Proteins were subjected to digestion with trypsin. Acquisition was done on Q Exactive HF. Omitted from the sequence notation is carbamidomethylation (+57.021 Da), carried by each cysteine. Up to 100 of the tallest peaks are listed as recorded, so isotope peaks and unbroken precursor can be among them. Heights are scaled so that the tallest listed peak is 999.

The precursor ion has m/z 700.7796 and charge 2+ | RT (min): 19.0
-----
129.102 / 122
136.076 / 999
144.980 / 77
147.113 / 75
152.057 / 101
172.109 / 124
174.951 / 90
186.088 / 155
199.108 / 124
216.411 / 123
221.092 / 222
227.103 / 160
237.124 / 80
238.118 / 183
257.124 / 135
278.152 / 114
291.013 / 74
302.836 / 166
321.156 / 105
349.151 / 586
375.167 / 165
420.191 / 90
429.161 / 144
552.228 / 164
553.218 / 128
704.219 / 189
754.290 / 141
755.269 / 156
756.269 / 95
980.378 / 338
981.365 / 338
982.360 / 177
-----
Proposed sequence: YGQAPESDCN(deam)MK
Assignment confidence: likely
Not ruled out: YGQAPESDCNMK via the M+1 peak (long shot)
Deamidation and a 13C precursor both add about 1 Da.
Fragment assignments (top candidate):
129.10	y1-H2O
136.08	imm(Y)
147.11	y1
186.09	GQ internal
199.11	PE-CO internal
221.09	b2
227.10	PE internal
257.12	GQA internal
278.15	y2
321.16	a3
349.15	b3
375.17	y3-H2O
420.19	b4
429.16	PESD internal
553.22	y4
704.22	PESDCN(deam) internal
755.27	y6
756.27	y6 isotope
981.37	y8
982.36	y8 isotope